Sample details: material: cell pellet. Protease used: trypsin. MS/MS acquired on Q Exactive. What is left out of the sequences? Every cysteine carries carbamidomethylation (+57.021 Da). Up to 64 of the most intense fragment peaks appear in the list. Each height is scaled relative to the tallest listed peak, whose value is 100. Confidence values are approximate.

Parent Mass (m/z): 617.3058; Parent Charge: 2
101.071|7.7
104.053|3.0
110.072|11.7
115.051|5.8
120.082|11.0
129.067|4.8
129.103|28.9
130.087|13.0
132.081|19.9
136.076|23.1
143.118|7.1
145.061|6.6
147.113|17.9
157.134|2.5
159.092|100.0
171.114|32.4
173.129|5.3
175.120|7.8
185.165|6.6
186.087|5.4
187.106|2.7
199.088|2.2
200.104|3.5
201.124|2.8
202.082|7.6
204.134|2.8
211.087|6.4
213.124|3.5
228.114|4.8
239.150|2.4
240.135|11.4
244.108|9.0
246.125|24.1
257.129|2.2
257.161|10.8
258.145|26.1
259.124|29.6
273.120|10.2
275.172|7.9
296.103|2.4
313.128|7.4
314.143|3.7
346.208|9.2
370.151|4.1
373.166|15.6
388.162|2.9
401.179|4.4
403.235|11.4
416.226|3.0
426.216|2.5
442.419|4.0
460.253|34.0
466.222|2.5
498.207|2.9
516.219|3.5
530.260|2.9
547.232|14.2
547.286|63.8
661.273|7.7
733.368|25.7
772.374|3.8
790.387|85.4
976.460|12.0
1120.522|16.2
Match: IGSWGWSGGAQK (confidence 0.99)
Elemental formula: C56H80N16O16
Calculated mass: 1232.5938 Da
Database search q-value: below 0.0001
Ion assignments: 101.07: Q immonium, 115.05: int(GG), 129.07: int(GA), 129.10: y1-H2O, 130.09: y1-NH3, 143.12: a2, 145.06: int(GS), 147.11: y1, 159.09: W immonium, 171.11: b2, 186.09: int(GGA), 200.10: int(AQ), 202.08: int(SGG), 240.14: b3-H2O, 244.11: int(WG), 257.16: y2-H2O, 258.15: b3, 273.12: int(SGGA), 275.17: y2, 346.21: y3, 388.16: int(GSWG), 403.24: y4, 426.22: b4-H2O, 460.25: y5, 530.26: y6-NH3, 547.29: y6, 733.37: y7, 772.37: y8-H2O, 790.39: y8, 976.46: y9, 1120.52: y11